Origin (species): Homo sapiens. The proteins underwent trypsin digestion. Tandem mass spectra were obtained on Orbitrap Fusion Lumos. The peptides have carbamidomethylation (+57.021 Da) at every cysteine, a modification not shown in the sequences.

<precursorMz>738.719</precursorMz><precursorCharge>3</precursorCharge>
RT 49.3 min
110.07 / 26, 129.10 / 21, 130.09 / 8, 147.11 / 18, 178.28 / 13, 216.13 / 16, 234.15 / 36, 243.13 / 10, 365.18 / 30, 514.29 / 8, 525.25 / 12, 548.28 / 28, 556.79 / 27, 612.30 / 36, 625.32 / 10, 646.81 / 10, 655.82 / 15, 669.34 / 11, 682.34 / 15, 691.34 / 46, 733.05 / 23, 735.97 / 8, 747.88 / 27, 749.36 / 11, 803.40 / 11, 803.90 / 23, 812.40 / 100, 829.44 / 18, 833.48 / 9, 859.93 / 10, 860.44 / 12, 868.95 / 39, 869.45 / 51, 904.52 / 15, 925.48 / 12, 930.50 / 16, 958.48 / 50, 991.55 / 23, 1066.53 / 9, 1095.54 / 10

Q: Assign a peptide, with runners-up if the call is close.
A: ELRTSLEEHQSALELIMSK
P(correct): 99%

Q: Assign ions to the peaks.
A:
147.11 y1 +K
234.15 y2 +S
365.18 y3 +M
833.48 y7
904.52 y8 +A
991.55 y9 +S
243.13 b2 +EL
829.44 b7
958.48 b8 +E
1095.54 b9 +H
548.28 b9 2+
612.30 b10 2+ +Q
655.82 b11 2+ +S
691.34 b12 2+ +A
747.88 b13 2+ +L
812.40 b14 2+ +E
868.95 b15 2+ +L
925.48 b16 2+ +I
129.10 y1-H2O
130.09 y1-NH3
216.13 y2-H2O
749.36 y13-NH3 2+
646.81 b11-H2O 2+
682.34 b12-H2O 2+
803.40 b14-H2O 2+
803.90 b14-NH3 2+
859.93 b15-H2O 2+
860.44 b15-NH3 2+
733.05 precursor-NH3 3+
110.07 imm(H)
869.45 b15 2+ isotope